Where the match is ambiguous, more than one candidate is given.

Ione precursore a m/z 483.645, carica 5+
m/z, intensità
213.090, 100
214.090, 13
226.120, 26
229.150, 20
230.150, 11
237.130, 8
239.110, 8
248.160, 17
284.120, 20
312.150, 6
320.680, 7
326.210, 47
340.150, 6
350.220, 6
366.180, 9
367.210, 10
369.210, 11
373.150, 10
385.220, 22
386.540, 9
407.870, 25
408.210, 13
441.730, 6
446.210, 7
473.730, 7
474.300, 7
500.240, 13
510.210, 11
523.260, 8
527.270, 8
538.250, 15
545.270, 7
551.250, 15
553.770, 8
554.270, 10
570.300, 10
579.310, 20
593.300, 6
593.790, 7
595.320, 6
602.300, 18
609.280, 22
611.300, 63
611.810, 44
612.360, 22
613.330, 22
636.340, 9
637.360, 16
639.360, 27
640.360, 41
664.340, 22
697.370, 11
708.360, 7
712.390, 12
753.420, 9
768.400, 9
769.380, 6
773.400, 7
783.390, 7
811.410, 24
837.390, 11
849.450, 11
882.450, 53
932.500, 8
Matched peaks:
248.160	y2 +TK
385.220	y3 +H
500.240	y4 +D
613.330	y5 +I
712.390	y6 +V
849.450	y7 +H
611.300	y10 2+ +PQM[+15.9949]
407.870	y10 3+
551.250	b6
664.340	b7 +I
811.410	b8 +F
882.450	b9 +A
441.730	b9 2+
783.390	b15 2+
230.150	y2-H2O
367.210	y3-H2O
595.320	y5-H2O
553.770	y9-H2O 2+
554.270	y9-NH3 2+
579.310	y10-CH4SO 2+
602.300	y10-H2O 2+
523.260	a6
350.220	int VHI
510.210	int PQM[+15.9949]H
609.280	int PQM[+15.9949]HV
Match: GGAEVHIFAPDVPQM[+15.9949]HVIDHTK
Probability: 99%
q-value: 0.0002 | Observed mass: 2413.189 Da

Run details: The sample originates from Rattus norvegicus. The peptides result from digestion with trypsin. The instrument used was Q Exactive HF-X.